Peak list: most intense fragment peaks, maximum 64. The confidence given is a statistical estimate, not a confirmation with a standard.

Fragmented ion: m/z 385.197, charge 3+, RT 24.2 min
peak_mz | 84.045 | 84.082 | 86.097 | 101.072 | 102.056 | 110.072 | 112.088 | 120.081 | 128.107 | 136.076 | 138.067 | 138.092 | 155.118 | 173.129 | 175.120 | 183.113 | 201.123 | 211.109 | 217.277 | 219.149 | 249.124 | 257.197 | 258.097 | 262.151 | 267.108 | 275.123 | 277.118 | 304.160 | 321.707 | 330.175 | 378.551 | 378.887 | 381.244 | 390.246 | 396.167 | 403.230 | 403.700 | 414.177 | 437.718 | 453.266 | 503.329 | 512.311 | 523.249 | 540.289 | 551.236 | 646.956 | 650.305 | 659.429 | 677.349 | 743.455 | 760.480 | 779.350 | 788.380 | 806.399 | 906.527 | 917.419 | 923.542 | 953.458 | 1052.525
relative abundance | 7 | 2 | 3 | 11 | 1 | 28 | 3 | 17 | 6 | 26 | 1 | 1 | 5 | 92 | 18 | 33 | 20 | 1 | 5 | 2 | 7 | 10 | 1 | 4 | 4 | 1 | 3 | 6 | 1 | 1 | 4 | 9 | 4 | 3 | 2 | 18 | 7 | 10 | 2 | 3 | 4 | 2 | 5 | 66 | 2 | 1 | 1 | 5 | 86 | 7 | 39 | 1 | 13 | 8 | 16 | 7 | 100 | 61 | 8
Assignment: TVFEHHVER (confidence 99%)
Mods: none
Theoretical neutral mass: 1152.5676 Da
Bonds covered: 8 of 8
Taxon: Homo sapiens
Observed mass: 1152.569 Da
Stretches of unproven order: none
Annotated peaks:
- 173.13: a2
- 677.35: y5
- 540.29: y4
- 953.46: y7
- 183.11: b2-H2O
- 110.07: imm H
- 201.12: b2
- 403.23: y3
- 175.12: y1
- 120.08: imm F
- 788.38: y6-H2O
- 414.18: FEH internal
- 1052.53: y8
- 806.40: y6
- 403.70: y6 2+
- 249.12: FE-CO internal
- 84.05: imm E-H2O
- 304.16: y2
- 267.11: EH internal
- 277.12: FE internal
- 112.09: imm R-NH3
- 551.24: FEHH internal
- 396.17: FEH-H2O internal
- 275.12: HH internal
- 102.06: imm E

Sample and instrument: The biological material was derived from Homo sapiens. Experimental condition: extract: MHC class I immunoprecipitated peptides. No protease was added before measurement. The mass spectrometer used for acquisition was orbitrap.